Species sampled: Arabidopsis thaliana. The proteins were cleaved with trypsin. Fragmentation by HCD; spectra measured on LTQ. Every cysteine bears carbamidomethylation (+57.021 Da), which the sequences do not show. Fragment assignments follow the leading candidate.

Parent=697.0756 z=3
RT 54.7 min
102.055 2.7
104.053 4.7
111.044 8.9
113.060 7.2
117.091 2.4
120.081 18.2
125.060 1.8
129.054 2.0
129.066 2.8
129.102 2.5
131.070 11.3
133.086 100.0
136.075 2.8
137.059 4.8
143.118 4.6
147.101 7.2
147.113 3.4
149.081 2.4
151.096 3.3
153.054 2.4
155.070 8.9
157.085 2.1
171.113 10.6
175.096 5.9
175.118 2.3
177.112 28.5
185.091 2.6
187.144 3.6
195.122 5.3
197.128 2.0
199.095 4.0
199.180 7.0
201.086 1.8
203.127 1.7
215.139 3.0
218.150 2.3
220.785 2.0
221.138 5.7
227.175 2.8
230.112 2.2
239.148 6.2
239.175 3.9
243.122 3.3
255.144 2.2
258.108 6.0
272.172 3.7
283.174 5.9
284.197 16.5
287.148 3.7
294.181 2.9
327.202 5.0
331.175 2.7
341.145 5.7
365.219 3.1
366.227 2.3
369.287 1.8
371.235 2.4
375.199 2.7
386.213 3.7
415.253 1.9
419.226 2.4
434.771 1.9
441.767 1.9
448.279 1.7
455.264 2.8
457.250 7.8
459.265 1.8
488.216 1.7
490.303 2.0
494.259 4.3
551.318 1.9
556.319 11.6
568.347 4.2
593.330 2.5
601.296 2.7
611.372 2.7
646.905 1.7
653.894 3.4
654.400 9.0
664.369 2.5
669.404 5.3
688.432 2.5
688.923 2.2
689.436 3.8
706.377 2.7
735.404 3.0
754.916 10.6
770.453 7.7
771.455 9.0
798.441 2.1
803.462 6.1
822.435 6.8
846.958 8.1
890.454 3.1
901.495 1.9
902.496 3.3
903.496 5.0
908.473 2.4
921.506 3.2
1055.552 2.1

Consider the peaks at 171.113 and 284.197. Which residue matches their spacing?
Delta = 113.084; match: leucine or isoleucine (L/I) (residue mass 113.084).

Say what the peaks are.
147.113 [y1 +K]; 218.150 [y2 +A]; 365.219 [y3 +F]; 494.259 [y4 +E]; 593.330 [y5 +V]; 803.462 [y7 +PL]; 754.916 [y14++]; 798.441 [y15++ +S]; 846.958 [y16++ +P]; 903.496 [y17++ +I]; 171.113 [b2 +VA]; 284.197 [b3 +I]; 129.102 [y1-H2O]; 143.118 [a2]; 102.055 [E immonium]; 104.053 [M immonium]; 120.081 [F immonium]

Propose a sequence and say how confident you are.
VAIIPSPGMGHLIPLVEFAK (90%)

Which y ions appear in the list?
y1, y2, y3, y4, y5, y7, y14, y15, y16 and y17.